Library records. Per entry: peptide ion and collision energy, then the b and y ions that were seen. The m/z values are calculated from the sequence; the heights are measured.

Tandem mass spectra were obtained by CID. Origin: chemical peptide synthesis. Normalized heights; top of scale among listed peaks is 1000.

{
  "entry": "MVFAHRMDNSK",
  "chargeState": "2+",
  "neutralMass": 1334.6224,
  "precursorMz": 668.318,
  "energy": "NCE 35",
  "mz": [231.116, 234.145, 348.188, 378.185, 437.215, 444.211, 449.222, 463.215, 479.730, 494.728, 551.750, 553.264, 586.281, 594.255, 595.266, 602.798, 742.382, 750.356, 873.422, 887.415, 958.452, 988.449, 1102.492, 1105.521, 1189.524, 1204.589],
  "intensity": [95, 54, 243, 122, 27, 54, 54, 68, 149, 54, 135, 1000, 230, 162, 189, 162, 122, 189, 81, 351, 203, 514, 108, 216, 41, 14],
  "label": ["b2", "y2", "y3", "b3", "b7++", "y7++", "b4", "y4", "y8++", "b8++", "b9++", "y9++", "b5", "y5", "b10++", "y10++", "b6", "y6", "b7", "y7", "y8", "b8", "b9", "y9", "b10", "y10"]
}

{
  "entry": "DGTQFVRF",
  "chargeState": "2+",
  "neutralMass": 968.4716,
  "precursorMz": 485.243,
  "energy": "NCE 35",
  "mz": [166.086, 173.056, 274.103, 322.187, 348.695, 399.219, 402.162, 421.256, 427.730, 549.230, 568.324, 648.299, 696.383, 797.430, 804.400],
  "intensity": [340, 20, 110, 660, 20, 170, 1000, 360, 70, 150, 490, 230, 230, 10, 420],
  "label": ["y1", "b2", "b3", "y2", "y5++", "y6++", "b4", "y3", "y7++", "b5", "y4", "b6", "y5", "y6", "b7"]
}

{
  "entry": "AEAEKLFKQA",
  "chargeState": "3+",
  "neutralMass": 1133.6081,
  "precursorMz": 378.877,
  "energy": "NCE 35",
  "mz": [201.087, 303.684, 367.732, 432.253, 459.258, 467.771, 493.277, 523.287, 532.293],
  "intensity": [130, 10, 40, 40, 20, 1000, 20, 40, 80],
  "label": ["b2", "y5++", "y6++", "y7++", "b8++", "y8++", "y4", "b9++", "y9++"]
}

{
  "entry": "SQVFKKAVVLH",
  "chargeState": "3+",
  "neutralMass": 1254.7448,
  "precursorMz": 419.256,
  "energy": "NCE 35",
  "mz": [156.077, 216.098, 234.152, 269.161, 315.166, 333.719, 359.716, 368.229, 395.235, 397.766, 444.769, 462.235, 467.298, 471.300, 494.303, 520.834, 538.335, 550.845, 584.864, 590.330, 666.430, 718.425, 794.525],
  "intensity": [185, 424, 33, 76, 87, 109, 43, 185, 76, 207, 33, 33, 163, 478, 22, 1000, 217, 65, 43, 76, 98, 43, 22],
  "label": ["y1", "b2", "y4++", "y2", "b3", "y6++", "b6++", "y3", "b7++", "y7++", "b8++", "b4", "y4", "y8++", "b9++", "y9++", "y5", "b10++", "y10++", "b5", "y6", "b6", "y7"]
}

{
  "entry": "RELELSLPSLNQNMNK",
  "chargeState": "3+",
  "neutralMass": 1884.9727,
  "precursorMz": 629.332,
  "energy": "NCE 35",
  "mz": [261.156, 264.642, 286.151, 364.701, 374.674, 392.196, 399.235, 421.243, 431.216, 469.769, 474.732, 506.239, 513.285, 523.258, 528.278, 569.827, 579.800, 623.316, 641.362, 679.858, 690.878, 728.394, 744.380, 748.341, 813.419, 841.478, 861.425, 870.441, 948.457, 1025.563, 1045.510, 1138.647],
  "intensity": [61, 10, 51, 20, 30, 51, 51, 121, 30, 91, 20, 131, 71, 1000, 71, 121, 101, 101, 30, 20, 141, 162, 20, 313, 222, 818, 51, 162, 61, 20, 394, 10],
  "label": ["y2", "b4++", "b2", "b6++", "y6++", "y3", "b3", "b7++", "y7++", "b8++", "y8++", "y4", "b9++", "y9++", "b4", "b10++", "y10++", "y11++", "b5", "y12++", "b12++", "b6", "y13++", "y6", "b14++", "b7", "y7", "b15++", "y8", "b9", "y9", "b10"]
}